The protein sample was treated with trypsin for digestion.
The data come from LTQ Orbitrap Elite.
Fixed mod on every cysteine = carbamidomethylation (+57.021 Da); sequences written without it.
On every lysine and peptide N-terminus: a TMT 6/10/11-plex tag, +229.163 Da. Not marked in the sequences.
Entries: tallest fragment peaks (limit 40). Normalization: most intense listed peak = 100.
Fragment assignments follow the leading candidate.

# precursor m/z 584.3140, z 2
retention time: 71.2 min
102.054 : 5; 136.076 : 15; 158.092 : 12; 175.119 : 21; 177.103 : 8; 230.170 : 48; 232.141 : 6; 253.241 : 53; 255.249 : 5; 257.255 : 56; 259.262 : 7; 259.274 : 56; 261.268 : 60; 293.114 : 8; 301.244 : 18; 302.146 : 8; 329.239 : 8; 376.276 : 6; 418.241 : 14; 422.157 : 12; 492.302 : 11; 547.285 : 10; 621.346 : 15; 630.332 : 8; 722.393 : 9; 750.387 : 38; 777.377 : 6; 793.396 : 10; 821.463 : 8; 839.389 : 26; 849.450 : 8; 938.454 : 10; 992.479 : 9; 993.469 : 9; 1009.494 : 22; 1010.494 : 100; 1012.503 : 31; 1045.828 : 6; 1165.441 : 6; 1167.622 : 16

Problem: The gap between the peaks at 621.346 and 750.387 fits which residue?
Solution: It works out to 129.041, which fits glutamate (E) (residue mass 129.043).

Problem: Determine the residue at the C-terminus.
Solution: Arginine, i.e. R.

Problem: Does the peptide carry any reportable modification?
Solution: No modification to report.

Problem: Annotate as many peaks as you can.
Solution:
mz,ion
175.12,y1
232.14,y2
418.24,y4
547.29,y5
839.39,y7
329.24,b1
492.30,b2
621.35,b3
750.39,b4
849.45,b5
158.09,y1-NH3
302.15,y3-NH3
301.24,a1
722.39,a4
821.46,a5
1167.62,parent
422.16,internal-YEE
102.05,E immonium
136.08,Y immonium
230.17,cleaved tag

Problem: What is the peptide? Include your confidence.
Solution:
  VYEEVSGR (0.99)